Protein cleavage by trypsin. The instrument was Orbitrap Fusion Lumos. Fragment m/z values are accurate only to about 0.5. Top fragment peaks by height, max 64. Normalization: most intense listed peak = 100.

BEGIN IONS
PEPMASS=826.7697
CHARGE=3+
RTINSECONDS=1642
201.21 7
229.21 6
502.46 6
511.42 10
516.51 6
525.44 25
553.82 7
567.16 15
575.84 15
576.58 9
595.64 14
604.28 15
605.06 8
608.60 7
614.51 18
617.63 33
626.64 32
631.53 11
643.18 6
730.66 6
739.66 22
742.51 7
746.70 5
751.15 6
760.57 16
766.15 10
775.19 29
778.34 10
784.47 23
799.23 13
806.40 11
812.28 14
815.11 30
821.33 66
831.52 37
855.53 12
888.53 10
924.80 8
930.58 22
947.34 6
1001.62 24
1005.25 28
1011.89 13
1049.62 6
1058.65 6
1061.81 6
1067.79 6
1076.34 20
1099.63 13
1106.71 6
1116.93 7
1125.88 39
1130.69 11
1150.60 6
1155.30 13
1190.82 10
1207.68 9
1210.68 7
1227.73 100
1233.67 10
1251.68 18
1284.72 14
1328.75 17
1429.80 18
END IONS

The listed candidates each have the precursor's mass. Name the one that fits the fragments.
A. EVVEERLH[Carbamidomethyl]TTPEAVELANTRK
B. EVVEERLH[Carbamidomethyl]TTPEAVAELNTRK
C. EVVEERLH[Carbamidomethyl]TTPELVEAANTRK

B (EVVEERLH[Carbamidomethyl]TTPEAVAELNTRK).

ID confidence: high, 85%
Peak identities:
201.21,a2
229.21,b2
525.44,b8^2+
575.84,b9^2+
614.51,y11^2+
617.63,b10-H2O^2+
626.64,b10^2+
631.53,y5
739.66,b12^2+
760.57,y6
766.15,b13-H2O^2+
775.19,b13^2+
812.28,y14^2+
831.52,y7
855.53,b7
924.80,b16^2+
930.58,y8
947.34,y16^2+
1001.62,y9
1011.89,y17^2+
1049.62,b8
1076.34,y18^2+
1125.88,y19^2+
1130.69,y10
1150.60,b9
1210.68,y11-NH3
1227.73,y11
1233.67,b10-H2O
1251.68,b10
1328.75,y12
1429.80,y13